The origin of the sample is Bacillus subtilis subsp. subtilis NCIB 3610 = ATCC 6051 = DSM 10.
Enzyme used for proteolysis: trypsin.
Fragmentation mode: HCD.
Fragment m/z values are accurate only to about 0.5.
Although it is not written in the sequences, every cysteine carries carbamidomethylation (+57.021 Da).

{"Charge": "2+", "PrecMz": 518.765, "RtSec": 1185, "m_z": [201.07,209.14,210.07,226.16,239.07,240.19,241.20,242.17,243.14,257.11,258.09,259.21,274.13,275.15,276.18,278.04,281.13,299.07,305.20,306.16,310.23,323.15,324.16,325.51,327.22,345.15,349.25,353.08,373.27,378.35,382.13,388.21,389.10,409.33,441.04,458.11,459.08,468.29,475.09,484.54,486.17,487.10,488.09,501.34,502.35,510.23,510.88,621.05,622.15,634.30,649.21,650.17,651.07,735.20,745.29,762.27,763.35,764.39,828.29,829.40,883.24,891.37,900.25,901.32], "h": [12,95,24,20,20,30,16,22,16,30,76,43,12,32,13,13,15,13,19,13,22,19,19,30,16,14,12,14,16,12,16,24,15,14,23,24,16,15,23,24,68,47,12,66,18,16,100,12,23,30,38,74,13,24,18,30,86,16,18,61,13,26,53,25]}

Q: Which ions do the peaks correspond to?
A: 275.15 [y2 +QK], 388.21 [y3 +L], 828.29 [y6 +NYY], 209.14 [b2 +HA], 323.15 [b3 +N], 486.17 [b4 +Y], 649.21 [b5 +Y], 762.27 [b6 +L], 257.11 [y2-H2O], 258.09 [y2-NH3], 745.29 [b6-NH3]

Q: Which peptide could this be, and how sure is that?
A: HANYYLQK, almost certain

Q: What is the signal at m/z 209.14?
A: Peak m/z 209.14 -> b2: the first 2 residues (HA), charge 1+.

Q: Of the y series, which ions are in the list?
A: y2, y3 and y6.

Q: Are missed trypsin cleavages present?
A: It has none.

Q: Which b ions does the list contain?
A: b2, b3, b4, b5 and b6.